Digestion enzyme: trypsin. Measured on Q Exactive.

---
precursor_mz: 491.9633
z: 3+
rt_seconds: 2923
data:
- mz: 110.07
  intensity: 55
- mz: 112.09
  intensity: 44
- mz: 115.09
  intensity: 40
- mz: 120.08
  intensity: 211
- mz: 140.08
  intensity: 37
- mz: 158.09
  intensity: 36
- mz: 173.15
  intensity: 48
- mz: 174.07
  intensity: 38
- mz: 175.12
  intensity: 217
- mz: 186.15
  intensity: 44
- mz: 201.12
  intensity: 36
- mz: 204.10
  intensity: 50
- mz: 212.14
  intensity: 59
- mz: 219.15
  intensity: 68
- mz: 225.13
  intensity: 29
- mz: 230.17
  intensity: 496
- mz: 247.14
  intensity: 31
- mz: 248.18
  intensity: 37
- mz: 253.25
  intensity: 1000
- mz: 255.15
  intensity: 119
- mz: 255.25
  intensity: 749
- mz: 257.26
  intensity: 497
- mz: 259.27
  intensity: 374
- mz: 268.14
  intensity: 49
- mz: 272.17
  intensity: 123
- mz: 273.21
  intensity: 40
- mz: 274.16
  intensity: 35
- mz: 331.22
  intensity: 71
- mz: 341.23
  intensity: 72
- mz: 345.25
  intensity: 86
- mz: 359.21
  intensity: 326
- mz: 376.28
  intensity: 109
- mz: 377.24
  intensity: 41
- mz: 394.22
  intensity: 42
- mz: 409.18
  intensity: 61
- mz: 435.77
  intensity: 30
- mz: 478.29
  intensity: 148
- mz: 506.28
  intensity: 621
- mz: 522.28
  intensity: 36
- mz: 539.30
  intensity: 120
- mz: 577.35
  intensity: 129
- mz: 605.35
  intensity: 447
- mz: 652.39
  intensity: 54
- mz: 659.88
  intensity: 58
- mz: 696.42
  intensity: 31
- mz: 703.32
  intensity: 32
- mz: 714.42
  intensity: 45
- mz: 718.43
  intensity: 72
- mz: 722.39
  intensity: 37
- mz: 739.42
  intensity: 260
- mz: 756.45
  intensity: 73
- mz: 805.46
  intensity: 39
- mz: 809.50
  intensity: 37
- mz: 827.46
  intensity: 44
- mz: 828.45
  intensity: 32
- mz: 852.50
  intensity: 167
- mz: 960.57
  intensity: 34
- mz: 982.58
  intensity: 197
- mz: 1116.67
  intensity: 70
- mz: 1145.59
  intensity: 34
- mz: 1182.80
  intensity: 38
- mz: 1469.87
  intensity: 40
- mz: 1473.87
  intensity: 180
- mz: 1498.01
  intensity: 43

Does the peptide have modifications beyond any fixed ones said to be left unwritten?
Yes: a TMT 6/10/11-plex tag on the N-terminus.

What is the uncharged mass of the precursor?
Take the m/z, subtract 1.00728, multiply what remains by 3, and you get 1472.868 Da.

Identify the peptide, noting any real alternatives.
[TMT6plex]-EFVLSLQRPR (very high, 99%)

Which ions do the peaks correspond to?
imm(R-NH3): 112.09
imm(F): 120.08
y1-NH3: 158.09
y1: 175.12
whole tag: 230.17
y2-NH3: 255.15
y2: 272.17
a1: 331.22
b1: 359.21
a2: 478.29
b2: 506.28
y4-NH3: 539.30
a3: 577.35
b3: 605.35
y5-NH3: 652.39
b4: 718.43
y6-NH3: 739.42
y6: 756.45
b5: 805.46
y7-NH3: 852.50
precursor: 1473.87

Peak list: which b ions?
b1, b2, b3, b4 and b5.

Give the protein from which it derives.
6-phosphogluconate dehydrogenase, decarboxylating (KIW84_070766, A0A9D4VGJ8, Pisum sativum), residues 65 to 74.

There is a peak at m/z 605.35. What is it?
Ion b3 is the peak at m/z 605.35: the first 3 residues (EFV), charge 1+.